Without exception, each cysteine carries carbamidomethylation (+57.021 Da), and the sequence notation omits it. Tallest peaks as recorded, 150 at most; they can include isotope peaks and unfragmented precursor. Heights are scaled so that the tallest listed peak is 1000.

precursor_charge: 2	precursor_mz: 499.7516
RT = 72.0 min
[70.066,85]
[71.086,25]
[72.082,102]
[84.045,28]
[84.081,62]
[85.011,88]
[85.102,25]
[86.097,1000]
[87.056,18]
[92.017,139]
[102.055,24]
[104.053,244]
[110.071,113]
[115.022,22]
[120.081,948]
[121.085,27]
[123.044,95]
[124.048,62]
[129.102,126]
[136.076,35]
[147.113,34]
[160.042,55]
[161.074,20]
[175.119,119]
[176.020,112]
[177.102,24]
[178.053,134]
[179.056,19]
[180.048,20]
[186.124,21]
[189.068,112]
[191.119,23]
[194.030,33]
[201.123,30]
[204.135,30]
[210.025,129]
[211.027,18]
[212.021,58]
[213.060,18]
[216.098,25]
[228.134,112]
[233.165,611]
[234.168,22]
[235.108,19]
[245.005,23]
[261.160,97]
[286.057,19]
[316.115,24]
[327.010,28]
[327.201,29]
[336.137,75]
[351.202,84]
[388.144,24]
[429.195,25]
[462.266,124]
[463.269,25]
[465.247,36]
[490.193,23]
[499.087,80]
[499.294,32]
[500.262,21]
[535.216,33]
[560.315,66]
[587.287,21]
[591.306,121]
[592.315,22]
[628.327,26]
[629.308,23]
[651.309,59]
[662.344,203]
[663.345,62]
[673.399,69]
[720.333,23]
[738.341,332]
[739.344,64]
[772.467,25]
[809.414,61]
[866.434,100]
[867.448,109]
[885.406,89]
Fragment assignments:
mz,ion
147.11,y1+
204.14,y2+
351.20,y3+
465.25,y4+
651.31,y6+
738.34,y7+
885.41,y8+
261.16,b2+
129.10,y1-H2O+
186.12,y2-H2O+
720.33,y7-H2O+
233.17,a2+
235.11,int FS
388.14,int SGEN
84.05,imm. E-H2O
84.08,imm. K-NH3
86.10,imm. L/I
87.06,imm. N
102.06,imm. E
120.08,imm. F
121.09,imm. F iso1
234.17,a2+ iso1
739.34,y7+ iso1
Suggested sequence: LFSGENFGK - 99%
Mods: none
Chemical formula: C46H67N11O14
Monoisotopic mass: 997.4869 Da
Backbone bonds with an ion: 7 of 8
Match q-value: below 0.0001
Stretches of unproven order: G4-E5

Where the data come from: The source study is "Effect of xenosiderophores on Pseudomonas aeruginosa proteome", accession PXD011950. The sample analysed here came from Pseudomonas aeruginosa PAO1. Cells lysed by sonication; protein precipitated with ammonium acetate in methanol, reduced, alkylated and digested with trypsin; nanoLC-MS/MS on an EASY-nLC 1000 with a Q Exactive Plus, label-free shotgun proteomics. Conditions of this sample: strain: PAO1; material: cell lysate; medium: iron-starvation medium. The digesting enzyme was trypsin.